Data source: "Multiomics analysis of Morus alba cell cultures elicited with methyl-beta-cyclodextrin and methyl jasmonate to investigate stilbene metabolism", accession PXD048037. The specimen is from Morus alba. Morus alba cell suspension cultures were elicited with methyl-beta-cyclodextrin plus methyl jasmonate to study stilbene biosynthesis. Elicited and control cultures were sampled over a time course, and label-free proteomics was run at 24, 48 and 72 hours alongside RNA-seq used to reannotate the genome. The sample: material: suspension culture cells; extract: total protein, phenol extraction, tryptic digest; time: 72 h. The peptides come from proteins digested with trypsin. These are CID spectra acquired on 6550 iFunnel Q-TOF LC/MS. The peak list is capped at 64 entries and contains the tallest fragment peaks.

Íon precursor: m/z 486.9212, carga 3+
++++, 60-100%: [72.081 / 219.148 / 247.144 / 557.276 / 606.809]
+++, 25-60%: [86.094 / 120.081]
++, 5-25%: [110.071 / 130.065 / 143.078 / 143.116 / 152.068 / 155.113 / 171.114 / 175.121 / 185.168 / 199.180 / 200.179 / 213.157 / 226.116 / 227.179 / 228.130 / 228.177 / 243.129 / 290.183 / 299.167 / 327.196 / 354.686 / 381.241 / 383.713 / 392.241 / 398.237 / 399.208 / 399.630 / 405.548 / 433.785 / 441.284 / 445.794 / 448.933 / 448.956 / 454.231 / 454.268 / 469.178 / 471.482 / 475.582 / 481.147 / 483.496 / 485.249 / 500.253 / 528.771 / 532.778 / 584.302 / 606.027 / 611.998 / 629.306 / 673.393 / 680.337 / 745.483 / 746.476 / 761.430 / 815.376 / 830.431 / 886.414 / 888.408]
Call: VFVGGLAWETSHR (99%)
Modified residues: none | Error: +0.2 ppm | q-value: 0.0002 | Source protein: Glycine-rich RNA-binding, abscisic acid-inducible protein (L484_022564, W9R877) | Precursor neutral mass: 1457.742 Da | Order taken from the database: G5-L6, S11-H12
Annotated peaks: 72.081 = immonium V, 86.094 = immonium L/I, 110.071 = immonium H, 120.081 = immonium F, 143.116 = GL-CO internal, 171.114 = GL internal, 175.121 = y1, 219.148 = a2, 247.144 = b2, 399.208 = y3, 500.253 = y4, 528.771 = y9(2+), 557.276 = y10(2+), 606.809 = y11(2+), 629.306 = y5, 680.337 = y12(2+), 815.376 = y6, 886.414 = y7